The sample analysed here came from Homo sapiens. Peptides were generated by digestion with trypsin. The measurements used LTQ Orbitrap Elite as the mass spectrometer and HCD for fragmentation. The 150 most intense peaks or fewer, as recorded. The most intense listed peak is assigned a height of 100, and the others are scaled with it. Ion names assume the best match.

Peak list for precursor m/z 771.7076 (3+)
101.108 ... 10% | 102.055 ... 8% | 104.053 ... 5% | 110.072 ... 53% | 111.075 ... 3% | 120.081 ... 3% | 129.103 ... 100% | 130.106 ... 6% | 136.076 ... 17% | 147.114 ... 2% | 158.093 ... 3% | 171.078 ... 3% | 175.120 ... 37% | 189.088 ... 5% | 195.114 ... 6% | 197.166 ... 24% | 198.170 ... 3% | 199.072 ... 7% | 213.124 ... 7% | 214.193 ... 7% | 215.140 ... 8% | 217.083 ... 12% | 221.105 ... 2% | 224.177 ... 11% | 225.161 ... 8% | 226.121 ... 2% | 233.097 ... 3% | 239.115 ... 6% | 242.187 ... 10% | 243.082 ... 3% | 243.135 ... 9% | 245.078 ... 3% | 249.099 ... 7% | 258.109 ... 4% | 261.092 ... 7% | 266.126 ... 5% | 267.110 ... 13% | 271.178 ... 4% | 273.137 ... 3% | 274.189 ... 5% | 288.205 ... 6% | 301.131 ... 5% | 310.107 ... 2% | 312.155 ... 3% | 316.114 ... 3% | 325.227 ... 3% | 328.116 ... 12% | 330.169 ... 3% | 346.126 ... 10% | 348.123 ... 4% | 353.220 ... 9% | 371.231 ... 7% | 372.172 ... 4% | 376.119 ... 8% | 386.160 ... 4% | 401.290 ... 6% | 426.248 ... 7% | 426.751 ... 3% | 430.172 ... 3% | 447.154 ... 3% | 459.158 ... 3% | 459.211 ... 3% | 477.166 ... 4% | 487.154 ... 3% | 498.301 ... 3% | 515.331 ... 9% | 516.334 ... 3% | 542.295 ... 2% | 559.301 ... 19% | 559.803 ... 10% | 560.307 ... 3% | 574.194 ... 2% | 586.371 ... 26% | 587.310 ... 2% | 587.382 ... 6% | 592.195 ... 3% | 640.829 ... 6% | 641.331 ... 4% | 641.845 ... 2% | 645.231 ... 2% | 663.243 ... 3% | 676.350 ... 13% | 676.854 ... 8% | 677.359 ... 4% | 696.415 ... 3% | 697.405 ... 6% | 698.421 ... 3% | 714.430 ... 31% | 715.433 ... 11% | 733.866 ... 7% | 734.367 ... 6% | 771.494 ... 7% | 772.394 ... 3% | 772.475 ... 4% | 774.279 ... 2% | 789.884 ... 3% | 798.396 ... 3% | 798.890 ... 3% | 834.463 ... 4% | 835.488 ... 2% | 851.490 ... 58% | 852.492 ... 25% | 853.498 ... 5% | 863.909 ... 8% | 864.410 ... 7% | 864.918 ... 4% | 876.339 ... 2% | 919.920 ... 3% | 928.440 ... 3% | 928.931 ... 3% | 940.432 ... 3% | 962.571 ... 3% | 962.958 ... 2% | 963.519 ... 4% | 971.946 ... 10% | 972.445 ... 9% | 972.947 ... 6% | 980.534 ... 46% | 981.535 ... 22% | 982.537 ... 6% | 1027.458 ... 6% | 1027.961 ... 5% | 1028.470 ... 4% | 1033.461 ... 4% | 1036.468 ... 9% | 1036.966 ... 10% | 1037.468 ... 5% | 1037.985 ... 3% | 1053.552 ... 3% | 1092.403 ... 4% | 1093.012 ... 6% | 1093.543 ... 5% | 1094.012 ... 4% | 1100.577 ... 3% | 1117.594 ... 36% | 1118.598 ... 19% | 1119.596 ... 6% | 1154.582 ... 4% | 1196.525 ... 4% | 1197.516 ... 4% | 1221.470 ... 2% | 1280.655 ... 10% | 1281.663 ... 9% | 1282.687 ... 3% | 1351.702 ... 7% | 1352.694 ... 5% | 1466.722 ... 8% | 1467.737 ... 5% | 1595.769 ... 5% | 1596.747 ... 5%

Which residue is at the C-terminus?
Arginine (R).

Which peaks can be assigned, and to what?
- a1, 101.11
- imm. E, 102.06
- imm. M, 104.05
- imm. H, 110.07
- imm. H 13C, 111.08
- imm. Y, 136.08
- y1-NH3, 158.09
- y1, 175.12
- ES-CO internal, 189.09
- ES-H2O internal, 199.07
- a2, 214.19
- LE-CO internal, 215.14
- ES internal, 217.08
- b2-H2O, 224.18
- b2-NH3, 225.16
- EM-CO internal, 233.10
- HE-CO internal, 239.12
- b2, 242.19
- EM-H2O internal, 243.08
- LE internal, 243.14
- ED internal, 245.08
- HE-H2O internal, 249.10
- EM internal, 261.09
- HQ internal, 266.13
- HE internal, 267.11
- y2-NH3, 271.18
- YH-CO internal, 273.14
- y2, 288.21
- YH internal, 301.13
- LES-H2O internal, 312.16
- EDA internal, 316.11
- ESE-H2O internal, 328.12
- LES internal, 330.17
- ESE internal, 346.13
- SEM internal, 348.12
- b3-H2O, 353.22
- b3, 371.23
- AYH internal, 372.17
- MED internal, 376.12
- y3, 401.29
- y7^2, 426.25
- y7^2 13C, 426.75
- YHE internal, 430.17
- MEDA internal, 447.15
- LESE internal, 459.21
- ESEM internal, 477.17
- y4, 515.33
- y4 13C, 516.33
- y9^2, 559.30
- y9^2 13C, 559.80
- y9^2 13C2, 560.31
- y5, 586.37
- b5, 587.31
- y10^2, 640.83
- y10^2 13C, 641.33
- y11^2, 676.35
- y11^2 13C, 676.85
- y11^2 13C2, 677.36
- y6-NH3, 697.41
- y6, 714.43
- y6 13C, 715.43
- y12^2, 733.87
- y12^2 13C, 734.37
- y7-NH3, 834.46
- y7, 851.49
- y7 13C, 852.49
- y7 13C2, 853.50
- y14^2, 863.91
- y14^2 13C, 864.41
- y14^2 13C2, 864.92
- y15-NH3^2, 919.92
- y16^2, 971.95
- y16^2 13C, 972.45
- y16^2 13C2, 972.95
- y8, 980.53
- y8 13C, 981.54
- y8 13C2, 982.54
- y17-H2O^2, 1027.46
- y17-H2O^2 13C, 1027.96
- y17-H2O^2 13C2, 1028.47
- b9, 1033.46
- y17^2, 1036.47
- y17^2 13C, 1036.97
- y17^2 13C2, 1037.47
- y18^2, 1093.01
- y9-NH3, 1100.58
- y9, 1117.59
- y9 13C, 1118.60
- y9 13C2, 1119.60
- b10, 1196.53
- y10, 1280.66
- y10 13C, 1281.66
- y11, 1351.70
- y11 13C, 1352.69
- y12, 1466.72
- y12 13C, 1467.74
- y13, 1595.77

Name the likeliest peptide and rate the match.
1. KLESEMEDAYHEHQANLLR: 0.99

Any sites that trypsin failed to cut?
1 left uncut: after K1.